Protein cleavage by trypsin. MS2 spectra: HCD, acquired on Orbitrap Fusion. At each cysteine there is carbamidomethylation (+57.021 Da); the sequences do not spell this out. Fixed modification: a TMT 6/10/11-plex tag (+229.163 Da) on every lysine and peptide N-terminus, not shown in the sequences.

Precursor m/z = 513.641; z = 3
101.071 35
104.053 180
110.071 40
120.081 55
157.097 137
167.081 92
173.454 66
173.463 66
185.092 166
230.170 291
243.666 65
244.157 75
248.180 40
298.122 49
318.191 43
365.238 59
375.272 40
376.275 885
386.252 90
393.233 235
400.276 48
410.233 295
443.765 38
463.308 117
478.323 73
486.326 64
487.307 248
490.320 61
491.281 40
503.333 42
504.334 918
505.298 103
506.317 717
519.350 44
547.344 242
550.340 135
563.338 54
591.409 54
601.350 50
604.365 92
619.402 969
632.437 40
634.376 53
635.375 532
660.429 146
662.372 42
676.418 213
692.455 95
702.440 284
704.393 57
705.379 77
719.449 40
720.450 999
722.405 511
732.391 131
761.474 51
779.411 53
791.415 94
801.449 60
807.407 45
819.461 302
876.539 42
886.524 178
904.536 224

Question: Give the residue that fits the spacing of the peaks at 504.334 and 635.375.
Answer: The interval measures 131.041 and matches methionine (M), residue mass 131.040.

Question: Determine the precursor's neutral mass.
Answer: Taking the proton mass 1.00728 off the m/z and then multiplying by 3 gives 1537.901 Da.

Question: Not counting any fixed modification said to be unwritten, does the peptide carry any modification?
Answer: Nope.

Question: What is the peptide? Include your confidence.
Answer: YLLTPSMQK
How sure: secure
Could also be: nothing close

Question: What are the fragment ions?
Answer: 101.071 immonium Q, 104.053 immonium M, 157.097 PS-CO internal, 167.081 PS-H2O internal, 185.092 PS internal, 230.170 intact tag, 244.157 y2-NH3++, 318.191 y3++, 365.238 a1, 376.275 y1, 393.233 b1, 410.233 y5++, 478.323 a2, 486.326 y2-H2O, 487.307 y2-NH3, 504.334 y2, 506.317 b2, 591.409 a3, 619.402 b3, 635.375 y3, 692.455 a4, 702.440 b4-H2O, 704.393 y4-H2O, 705.379 y4-NH3, 720.450 b4, 722.405 y4, 801.449 y5-H2O, 819.461 y5, 876.539 a6, 886.524 b6-H2O, 904.536 b6